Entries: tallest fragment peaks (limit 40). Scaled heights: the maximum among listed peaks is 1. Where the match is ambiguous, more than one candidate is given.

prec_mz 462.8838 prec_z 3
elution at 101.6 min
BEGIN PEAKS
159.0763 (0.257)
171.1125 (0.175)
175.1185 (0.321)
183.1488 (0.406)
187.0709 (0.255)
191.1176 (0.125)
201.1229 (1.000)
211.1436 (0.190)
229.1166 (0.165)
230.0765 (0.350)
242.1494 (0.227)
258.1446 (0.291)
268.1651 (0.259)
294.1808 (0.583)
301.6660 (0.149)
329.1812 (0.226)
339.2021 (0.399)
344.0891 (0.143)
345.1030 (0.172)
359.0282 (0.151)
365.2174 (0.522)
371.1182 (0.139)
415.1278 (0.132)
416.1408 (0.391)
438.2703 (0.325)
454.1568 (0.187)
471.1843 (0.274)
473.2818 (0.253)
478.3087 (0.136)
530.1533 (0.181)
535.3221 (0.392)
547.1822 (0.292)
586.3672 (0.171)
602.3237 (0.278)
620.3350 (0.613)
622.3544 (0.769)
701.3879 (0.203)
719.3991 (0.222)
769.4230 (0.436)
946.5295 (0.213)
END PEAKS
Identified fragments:
  622.3544 y6
  294.1808 y2
  365.2174 y3
  769.4230 y7
  535.3221 y5
  416.1408 b4
  547.1822 b5
  258.1446 internal SGL
  268.1651 y5^2
  159.0763 a2
  187.0709 b2
  242.1494 internal GLA
  329.1812 internal SGLA
  530.1533 b5-17
  345.1030 internal DDN
Proposed sequence: ADDNMAFSGLAFK
P(correct): 99%
Runners-up: n/a
Mods: none | Matched intensity: 44% | Cleavages seen: 8 of 12 | Observed mass: 1385.630 Da | Order not fixed by the main ion series: A1-D2, D3-N4, G9-L10, F12-K13

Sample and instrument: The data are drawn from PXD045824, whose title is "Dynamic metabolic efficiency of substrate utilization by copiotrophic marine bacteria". The study covers Alteromonas macleodii and Ruegeria pomeroyi DSS-3. The sample: strain: DSS-3; material: cells; medium: acetate. Enzymatic digestion was performed using trypsin. Data were collected on Orbitrap Fusion.